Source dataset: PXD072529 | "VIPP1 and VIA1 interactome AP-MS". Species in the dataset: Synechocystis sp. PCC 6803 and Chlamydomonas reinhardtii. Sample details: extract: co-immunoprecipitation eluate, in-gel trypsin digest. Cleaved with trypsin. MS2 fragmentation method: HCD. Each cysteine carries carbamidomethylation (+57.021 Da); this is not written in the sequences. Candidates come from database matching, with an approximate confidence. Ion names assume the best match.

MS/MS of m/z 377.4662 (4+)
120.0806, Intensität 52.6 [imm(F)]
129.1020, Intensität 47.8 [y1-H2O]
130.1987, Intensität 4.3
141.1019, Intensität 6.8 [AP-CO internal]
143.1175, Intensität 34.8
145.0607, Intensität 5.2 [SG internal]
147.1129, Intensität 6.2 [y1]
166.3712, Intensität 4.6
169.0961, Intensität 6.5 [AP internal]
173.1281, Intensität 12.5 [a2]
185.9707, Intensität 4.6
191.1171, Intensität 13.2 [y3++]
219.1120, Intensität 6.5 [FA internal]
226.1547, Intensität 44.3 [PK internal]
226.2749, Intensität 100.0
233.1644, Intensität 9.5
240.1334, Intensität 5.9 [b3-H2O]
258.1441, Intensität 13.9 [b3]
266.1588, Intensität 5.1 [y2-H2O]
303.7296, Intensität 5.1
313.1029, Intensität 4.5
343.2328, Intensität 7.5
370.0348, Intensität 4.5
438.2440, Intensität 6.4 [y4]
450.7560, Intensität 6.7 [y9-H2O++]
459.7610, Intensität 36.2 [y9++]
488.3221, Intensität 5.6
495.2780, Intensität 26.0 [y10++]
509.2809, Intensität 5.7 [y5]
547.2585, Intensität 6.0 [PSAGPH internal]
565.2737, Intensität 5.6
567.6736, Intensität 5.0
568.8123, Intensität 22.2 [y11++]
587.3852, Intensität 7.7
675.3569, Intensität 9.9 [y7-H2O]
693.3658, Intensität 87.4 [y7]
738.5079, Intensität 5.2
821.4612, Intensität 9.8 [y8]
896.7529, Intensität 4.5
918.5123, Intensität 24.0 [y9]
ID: LSGIFAPKPSAGPHK - very strong
Elemental formula: C70H111N19O18
Error: +0.2 ppm
Matched intensity: 69%
Bond coverage: 10 of 14
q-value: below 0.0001
Taxon: Chlamydomonas reinhardtii
Precursor neutral mass: 1505.836 Da